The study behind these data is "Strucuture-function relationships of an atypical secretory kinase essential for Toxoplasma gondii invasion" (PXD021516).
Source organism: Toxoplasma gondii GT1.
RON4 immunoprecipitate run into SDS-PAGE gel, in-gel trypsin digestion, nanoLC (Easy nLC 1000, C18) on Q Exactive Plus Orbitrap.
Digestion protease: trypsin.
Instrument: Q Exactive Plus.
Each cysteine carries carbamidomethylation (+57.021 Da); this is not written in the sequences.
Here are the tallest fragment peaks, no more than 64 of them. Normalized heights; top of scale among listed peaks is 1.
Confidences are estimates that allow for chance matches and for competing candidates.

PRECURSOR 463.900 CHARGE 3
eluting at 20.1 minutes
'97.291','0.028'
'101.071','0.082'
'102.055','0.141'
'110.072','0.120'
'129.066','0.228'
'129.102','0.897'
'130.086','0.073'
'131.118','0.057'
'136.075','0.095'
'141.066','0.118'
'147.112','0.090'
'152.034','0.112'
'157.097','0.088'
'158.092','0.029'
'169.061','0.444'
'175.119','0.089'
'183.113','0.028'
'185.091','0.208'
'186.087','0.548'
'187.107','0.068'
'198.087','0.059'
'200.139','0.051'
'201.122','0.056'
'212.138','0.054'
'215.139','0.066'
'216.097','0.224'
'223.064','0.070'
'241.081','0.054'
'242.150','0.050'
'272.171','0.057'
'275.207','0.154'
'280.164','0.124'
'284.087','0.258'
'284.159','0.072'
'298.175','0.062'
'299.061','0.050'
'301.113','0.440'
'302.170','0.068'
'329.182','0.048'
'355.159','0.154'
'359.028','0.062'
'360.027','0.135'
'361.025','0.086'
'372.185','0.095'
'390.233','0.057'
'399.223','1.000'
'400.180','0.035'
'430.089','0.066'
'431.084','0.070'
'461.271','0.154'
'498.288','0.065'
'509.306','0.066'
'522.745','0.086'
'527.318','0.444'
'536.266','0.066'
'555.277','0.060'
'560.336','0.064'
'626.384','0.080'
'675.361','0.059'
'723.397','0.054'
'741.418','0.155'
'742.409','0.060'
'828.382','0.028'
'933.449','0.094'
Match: TNLQEEDVADKK [0.90]
Calculated monoisotopic mass: 1388.6783 Da | Organism: Toxoplasma gondii | Order taken from the database: T1-N2
What each peak is:
- imm(Q), 101.071
- imm(E), 102.055
- y1-18, 129.102
- y1-17, 130.086
- y1, 147.112
- y3-17^2, 187.107
- b2-18, 198.087
- b2, 216.097
- y2, 275.207
- b3, 329.182
- y3, 390.233
- y4, 461.271
- y9-17^2, 522.745
- y5, 560.336
- y6, 675.361
- y8, 933.449